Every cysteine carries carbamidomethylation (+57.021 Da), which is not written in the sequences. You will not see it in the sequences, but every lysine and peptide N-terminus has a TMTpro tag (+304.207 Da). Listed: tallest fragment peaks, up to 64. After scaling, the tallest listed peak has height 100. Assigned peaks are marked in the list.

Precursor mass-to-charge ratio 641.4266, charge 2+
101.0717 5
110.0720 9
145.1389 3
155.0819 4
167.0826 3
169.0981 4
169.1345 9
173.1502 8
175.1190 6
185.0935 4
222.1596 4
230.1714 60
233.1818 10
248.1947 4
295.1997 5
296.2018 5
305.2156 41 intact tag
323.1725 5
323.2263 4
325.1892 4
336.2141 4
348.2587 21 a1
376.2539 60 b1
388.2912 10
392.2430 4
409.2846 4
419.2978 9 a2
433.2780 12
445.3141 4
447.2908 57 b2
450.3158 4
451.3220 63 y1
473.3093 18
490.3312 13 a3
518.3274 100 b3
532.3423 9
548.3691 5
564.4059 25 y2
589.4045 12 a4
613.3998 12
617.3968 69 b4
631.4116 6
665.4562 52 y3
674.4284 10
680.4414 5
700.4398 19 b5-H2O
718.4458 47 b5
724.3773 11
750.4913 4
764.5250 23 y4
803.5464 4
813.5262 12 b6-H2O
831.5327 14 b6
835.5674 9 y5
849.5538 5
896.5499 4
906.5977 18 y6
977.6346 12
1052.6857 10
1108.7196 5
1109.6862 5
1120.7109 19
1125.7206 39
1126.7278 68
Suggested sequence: AAAVTLK
ID confidence: firm, 99%
Mods: only the fixed ones
Chemical formula: C46[13C]14H106N10[15N]4O15
Mass error: +5.7 ppm
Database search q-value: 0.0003
Source protein: Pyruvate dehydrogenase protein X component, mitochondrial (Pdhx, Q8BKZ9)
Protein positions: 335-341
Species: Mus musculus
Observed mass: 1280.839 Da

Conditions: Source species: Mus musculus. The sample: material: medial prefrontal cortex. Proteolysis: trypsin. These spectra were measured on Orbitrap Fusion Lumos.